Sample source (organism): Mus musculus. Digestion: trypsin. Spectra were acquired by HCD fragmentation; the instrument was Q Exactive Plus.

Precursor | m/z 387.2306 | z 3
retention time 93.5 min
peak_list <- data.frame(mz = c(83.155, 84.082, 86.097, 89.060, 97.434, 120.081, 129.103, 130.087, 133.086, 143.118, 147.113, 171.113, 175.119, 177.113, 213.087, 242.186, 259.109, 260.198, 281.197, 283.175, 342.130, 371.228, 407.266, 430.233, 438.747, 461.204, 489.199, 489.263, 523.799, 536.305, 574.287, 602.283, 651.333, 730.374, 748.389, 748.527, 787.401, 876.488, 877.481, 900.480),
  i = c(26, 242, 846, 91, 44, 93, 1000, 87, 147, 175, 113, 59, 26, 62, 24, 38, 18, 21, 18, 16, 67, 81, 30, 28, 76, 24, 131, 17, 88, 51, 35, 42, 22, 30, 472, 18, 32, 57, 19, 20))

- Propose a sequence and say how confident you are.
  #1 LGLKPDEFIK [99%]

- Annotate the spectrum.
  {"y1": 147.11, "y2": 260.20, "y3": 407.27, "y4": 536.31, "y5": 651.33, "y6": 748.39, "y7": 876.49, "y7^2": 438.75, "y9^2": 523.80, "b2": 171.11, "b8": 900.48, "y1-H2O": 129.10, "y1-NH3": 130.09, "y2-H2O": 242.19, "y6-H2O": 730.37, "y7-NH3^2": 430.23, "a2": 143.12, "PD internal": 213.09, "PDE internal": 342.13, "PDEF internal": 489.20, "PDEFI internal": 602.28, "imm(K-NH3)": 84.08, "imm(L/I)": 86.10, "imm(F)": 120.08}